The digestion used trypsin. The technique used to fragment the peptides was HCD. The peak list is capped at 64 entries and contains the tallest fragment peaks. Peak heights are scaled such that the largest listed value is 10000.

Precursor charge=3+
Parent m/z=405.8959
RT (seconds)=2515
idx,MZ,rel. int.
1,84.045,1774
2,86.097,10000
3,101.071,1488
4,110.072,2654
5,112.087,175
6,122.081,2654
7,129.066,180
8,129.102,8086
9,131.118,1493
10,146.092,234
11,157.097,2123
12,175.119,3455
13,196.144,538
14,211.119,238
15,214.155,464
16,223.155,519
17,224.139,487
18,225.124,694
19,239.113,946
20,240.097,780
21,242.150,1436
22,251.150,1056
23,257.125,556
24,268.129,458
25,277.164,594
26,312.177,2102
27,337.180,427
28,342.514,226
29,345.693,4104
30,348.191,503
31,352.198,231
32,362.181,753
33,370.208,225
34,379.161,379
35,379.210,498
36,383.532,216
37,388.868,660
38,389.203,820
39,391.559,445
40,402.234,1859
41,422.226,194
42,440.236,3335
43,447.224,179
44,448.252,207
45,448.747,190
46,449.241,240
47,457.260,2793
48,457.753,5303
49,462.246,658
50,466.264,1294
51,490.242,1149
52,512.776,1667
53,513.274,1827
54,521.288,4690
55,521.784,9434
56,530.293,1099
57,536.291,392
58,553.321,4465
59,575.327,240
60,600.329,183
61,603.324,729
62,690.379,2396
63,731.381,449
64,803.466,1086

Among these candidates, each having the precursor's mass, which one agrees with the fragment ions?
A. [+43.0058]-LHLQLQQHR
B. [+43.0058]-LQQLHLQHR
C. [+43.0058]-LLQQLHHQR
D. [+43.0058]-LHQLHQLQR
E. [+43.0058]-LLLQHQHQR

B
Match counts for b and y ions: 6 for A, 13 for B, 8 for C, 5 for D and 6 for E.

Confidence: 0.99
Peak annotations: 86.097 [L/I immonium] | 521.784 [y8-NH3++] | 129.102 [a1+] | 457.753 [y7-NH3++] | 521.288 [b8++] | 553.321 [y4+] | 345.693 [y5++] | 175.119 [y1+] | 440.236 [y3+] | 110.072 [H immonium] | 690.379 [y5+] | 157.097 [b1+] | 312.177 [y2+] | 402.234 [y6++] | 84.045 [Q-NH3 immonium] | 101.071 [Q immonium] | 242.150 [QL internal] | 466.264 [y7++] | 530.293 [y8++] | 803.466 [y6+] | 251.150 [LH internal] | 277.164 [y4++] | 257.125 [QQ internal] | 223.155 [LH-CO internal] | 379.210 [QLH internal] | 214.155 [QL-CO internal] | 268.129 [b2-NH3+] | 337.180 [y5-NH3++] | 536.291 [y4-NH3+] | 370.208 [QQL internal] | 422.226 [y3-H2O+] | 112.087 [R-NH3 immonium]